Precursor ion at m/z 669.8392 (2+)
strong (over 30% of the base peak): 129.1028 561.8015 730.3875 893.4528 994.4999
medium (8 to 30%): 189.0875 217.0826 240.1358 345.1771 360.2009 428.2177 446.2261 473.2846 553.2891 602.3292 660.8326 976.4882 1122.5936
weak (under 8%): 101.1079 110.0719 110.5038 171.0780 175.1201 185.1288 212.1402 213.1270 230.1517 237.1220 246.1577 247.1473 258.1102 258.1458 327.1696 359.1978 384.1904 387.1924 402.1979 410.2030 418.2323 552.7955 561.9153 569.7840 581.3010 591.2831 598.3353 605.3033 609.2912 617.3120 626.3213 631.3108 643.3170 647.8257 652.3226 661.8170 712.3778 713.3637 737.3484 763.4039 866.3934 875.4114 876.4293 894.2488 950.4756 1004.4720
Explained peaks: 175.1201 (y1 +R); 246.1577 (y2 +A); 360.2009 (y3 +N); 473.2846 (y4 +I); 602.3292 (y5 +E); 730.3875 (y6 +Q); 893.4528 (y7 +Y); 994.4999 (y8 +T); 1122.5936 (y9 +K); 561.8015 (y9^2); 626.3213 (y10^2 +E); 217.0826 (b2 +SE); 345.1771 (b3 +K); 446.2261 (b4 +T); 609.2912 (b5 +Y); 737.3484 (b6 +Q); 866.3934 (b7 +E); 712.3778 (y6-H2O); 713.3637 (y6-NH3); 876.4293 (y7-NH3); 976.4882 (y8-H2O); 552.7955 (y9-H2O^2); 553.2891 (y9-NH3^2); 617.3120 (y10-H2O^2); 327.1696 (b3-H2O); 428.2177 (b4-H2O); 591.2831 (b5-H2O); 189.0875 (a2); 418.2323 (a4); 660.8326 (parent-H2O^2); 212.1402 (internal KT-H2O); 230.1517 (internal KT); 240.1358 (internal EK-H2O); 258.1102 (internal QE); 258.1458 (internal EK); 101.1079 (K immonium)
Proposed sequence: SEKTYQEINAR
ID confidence: high
Other contenders: nothing close
Theoretical neutral mass: 1337.6575 Da; Matched intensity: 76%; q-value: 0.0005; Observed mass: 1337.664 Da

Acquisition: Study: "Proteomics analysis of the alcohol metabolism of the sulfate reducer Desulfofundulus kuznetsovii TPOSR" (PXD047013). The origin of the sample is Desulfofundulus sp. TPOSR. Sample details: strain: TPOSR (DSM 110707); genome: GCF_011393055.1; material: cells; time: mid-exponential phase. enzyme=trypsin. Spectra were recorded on Orbitrap Exploris 480 using HCD fragmentation.